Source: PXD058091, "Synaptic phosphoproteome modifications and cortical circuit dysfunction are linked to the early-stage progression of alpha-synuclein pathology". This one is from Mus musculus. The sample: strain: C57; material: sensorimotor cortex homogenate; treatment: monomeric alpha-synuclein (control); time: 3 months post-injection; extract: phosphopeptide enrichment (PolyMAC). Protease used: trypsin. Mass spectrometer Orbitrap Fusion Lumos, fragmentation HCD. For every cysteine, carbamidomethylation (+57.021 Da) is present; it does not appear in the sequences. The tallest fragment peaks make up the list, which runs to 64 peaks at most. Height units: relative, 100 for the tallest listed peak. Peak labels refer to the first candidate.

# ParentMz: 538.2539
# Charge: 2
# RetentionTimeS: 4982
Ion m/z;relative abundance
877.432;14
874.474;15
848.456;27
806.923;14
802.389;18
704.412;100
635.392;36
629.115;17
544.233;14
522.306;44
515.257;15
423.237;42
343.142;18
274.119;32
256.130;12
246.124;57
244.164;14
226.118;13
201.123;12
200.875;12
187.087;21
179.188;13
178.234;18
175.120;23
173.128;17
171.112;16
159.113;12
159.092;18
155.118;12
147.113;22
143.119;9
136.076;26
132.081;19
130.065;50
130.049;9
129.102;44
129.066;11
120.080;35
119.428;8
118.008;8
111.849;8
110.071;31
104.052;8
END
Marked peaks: 175.120 y1 +R | 423.237 y3 +TF | 522.306 y4 +V | 635.392 y5 +L | 802.389 y6 +S(+79.97) | 274.119 b2 +SW | 704.412 y6-H3PO4 | 343.142 b3-H3PO4 | 246.124 a2 | 173.128 int VT-CO | 201.123 int VT | 120.080 Imm-F | 159.092 Imm-W
Proposed sequence: SWS(+79.97)LVTFR
Confidence: high, 99%
Cleavages seen: 5 of 7 | From protein: Plectin (Plec, Q9QXS1) | Protein's organism: Mus musculus | Observed mass: 1074.493 Da